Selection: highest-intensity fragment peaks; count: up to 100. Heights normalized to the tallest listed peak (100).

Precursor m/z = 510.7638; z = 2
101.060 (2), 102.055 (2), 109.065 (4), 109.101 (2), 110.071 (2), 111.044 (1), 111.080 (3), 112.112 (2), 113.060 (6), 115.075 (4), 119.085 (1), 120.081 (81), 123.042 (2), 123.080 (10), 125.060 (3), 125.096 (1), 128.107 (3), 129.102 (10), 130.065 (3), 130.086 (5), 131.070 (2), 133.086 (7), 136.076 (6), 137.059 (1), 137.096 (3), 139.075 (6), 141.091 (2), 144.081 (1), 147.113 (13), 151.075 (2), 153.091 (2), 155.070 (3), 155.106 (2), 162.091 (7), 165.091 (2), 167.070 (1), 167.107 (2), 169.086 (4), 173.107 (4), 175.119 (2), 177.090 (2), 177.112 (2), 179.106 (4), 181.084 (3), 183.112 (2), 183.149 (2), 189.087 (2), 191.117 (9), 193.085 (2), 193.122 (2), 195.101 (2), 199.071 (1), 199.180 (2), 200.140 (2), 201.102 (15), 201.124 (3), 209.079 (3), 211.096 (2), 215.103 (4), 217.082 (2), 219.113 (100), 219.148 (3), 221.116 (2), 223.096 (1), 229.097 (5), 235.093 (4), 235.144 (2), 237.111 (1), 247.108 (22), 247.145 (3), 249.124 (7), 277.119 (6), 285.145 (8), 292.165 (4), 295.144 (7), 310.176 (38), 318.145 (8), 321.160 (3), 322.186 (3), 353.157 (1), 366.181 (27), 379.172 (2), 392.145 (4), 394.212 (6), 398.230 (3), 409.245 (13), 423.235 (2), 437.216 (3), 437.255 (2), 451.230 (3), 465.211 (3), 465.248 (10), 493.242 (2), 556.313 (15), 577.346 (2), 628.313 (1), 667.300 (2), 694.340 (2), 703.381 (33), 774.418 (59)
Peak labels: 147.11 y1; 310.18 y2; 409.25 y3; 556.31 y4; 703.38 y5; 774.42 y6; 247.11 b2; 318.15 b3; 465.21 b4; 129.10 y1-H2O; 130.09 y1-NH3; 292.17 y2-H2O; 229.10 b2-H2O; 219.11 a2; 437.22 a4; 219.15 int(FV-CO); 247.15 int(FV); 295.14 int(FF); 366.18 int(FAF); 394.21 int(FFV); 465.25 int(AFFV); 120.08 imm. F; 136.08 imm. Y
ID: (ac)-GFAFFVYK
Reliability: probable
Other possibilities: none
PTMs: acetylation on the N-terminus
Formula: C54H69N9O11
Cleavages seen: 6 of 7
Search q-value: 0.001

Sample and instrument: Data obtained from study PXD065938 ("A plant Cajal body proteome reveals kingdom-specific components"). Source species: Nicotiana benthamiana. Conditions of this sample: material: leaf nuclear fractions and isolated Cajal bodies; extract: fluorescence-activated sorted nuclei and particles, crosslink reversed; method: label-free, Orbitrap Exploris 480, top20 HCD; pooled peak list. Cleavage enzyme: trypsin. Fragment peaks have been charge-reduced to 1+ wherever their charge could be determined.